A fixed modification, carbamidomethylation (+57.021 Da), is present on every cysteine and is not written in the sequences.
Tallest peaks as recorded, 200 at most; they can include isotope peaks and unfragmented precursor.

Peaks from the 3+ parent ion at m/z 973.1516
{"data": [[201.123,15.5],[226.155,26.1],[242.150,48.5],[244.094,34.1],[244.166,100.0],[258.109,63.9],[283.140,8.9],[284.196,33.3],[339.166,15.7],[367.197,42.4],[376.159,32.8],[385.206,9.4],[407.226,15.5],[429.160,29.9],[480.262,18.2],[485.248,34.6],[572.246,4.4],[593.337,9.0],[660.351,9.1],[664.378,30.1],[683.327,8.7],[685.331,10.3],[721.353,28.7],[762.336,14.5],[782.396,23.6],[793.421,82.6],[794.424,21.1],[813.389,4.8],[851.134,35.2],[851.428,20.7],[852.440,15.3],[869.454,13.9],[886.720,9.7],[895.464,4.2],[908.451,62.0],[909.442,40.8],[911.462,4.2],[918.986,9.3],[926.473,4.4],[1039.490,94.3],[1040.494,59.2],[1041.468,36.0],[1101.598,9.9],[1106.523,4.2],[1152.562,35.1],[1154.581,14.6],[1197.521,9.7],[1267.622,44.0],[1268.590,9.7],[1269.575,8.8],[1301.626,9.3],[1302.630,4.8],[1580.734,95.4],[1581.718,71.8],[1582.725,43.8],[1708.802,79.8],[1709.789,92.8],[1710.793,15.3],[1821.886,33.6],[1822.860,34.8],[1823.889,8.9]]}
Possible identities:
1. GLLQLYEAAHLGAPSEDIMDEALSFAR	highly likely
PTMs: none
Elemental formula: C129H201N33O42S
Theoretical neutral mass: 2916.4328 Da
Precursor mass error: +0.1 ppm
Share of listed intensity explained: 44%
Cleavages seen: 12 of 26
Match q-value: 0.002
Order not fixed by the main ion series: G1-L3, Q4-H10, G12-A13, P14-E16, S24-R27
Explained peaks:
- internal LGA, 242.150
- b3, 284.196
- internal PSED, 429.160
- y4, 480.262
- y5, 593.337
- b13-H2O^2, 660.351
- y6, 664.378
- y7, 793.421
- y7 M+1, 794.424
- y8, 908.451
- y9, 1039.490
- y9 M+1, 1040.494
- y21-H2O^2, 1106.523
- y10, 1152.562
- y11, 1267.622
- y14, 1580.734
- y16, 1708.802
- y17, 1821.886

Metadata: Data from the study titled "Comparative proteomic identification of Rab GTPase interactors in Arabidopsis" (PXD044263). In terms of species, the sample is from Arabidopsis thaliana. The study sought candidate interactors of post-Golgi Rab GTPases in Arabidopsis roots. GFP-tagged RAB-A5c, RAB-A2a and RAB-G3f were pulled down with anti-GFP beads from crosslinked microsomes, with untagged wild-type Col-0 plants as control, about three replicates per line. Interactor lists were ranked by comparing the proteomes. Recorded for this sample: strain: Col-0; material: roots; treatment: naphthyl acetic acid; dose: 5 µM; time: 3 days after treatment (17 days growth); medium: 0.3x Murashige and Skoog, 1% sucrose, liquid; extract: anti-GFP co-immunoprecipitation of crosslinked microsomes. Protein digestion was performed with trypsin. Instrument of acquisition: Q Exactive.